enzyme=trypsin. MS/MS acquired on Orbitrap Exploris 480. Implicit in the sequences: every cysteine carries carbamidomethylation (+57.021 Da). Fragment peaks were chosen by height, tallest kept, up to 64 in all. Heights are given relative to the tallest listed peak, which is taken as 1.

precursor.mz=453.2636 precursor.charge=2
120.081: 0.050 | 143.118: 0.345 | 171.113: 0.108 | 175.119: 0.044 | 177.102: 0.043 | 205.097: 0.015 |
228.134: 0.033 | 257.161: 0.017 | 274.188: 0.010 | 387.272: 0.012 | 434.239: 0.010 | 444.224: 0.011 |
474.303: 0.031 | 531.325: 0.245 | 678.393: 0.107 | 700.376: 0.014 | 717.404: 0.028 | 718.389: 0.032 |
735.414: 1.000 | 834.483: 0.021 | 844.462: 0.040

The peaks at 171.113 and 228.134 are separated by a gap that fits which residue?
Peak-to-peak difference 57.021; matches glycine (G), residue mass 57.021.

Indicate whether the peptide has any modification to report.
None.

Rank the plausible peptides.
* AVGFGSIVR [very strong, 99%]

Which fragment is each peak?
735.414 y7; 143.118 a2; 531.325 y5; 171.113 b2; 678.393 y6; 120.081 imm. F; 175.119 y1; 177.102 int(GF-CO); 228.134 b3; 718.389 y7-NH3; 474.303 y4; 717.404 y7-H2O; 834.483 y8; 257.161 y2-NH3; 205.097 int(GF); 387.272 y3; 274.188 y2

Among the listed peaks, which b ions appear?
b2 and b3.

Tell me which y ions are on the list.
y1, y2, y3, y4, y5, y6, y7 and y8.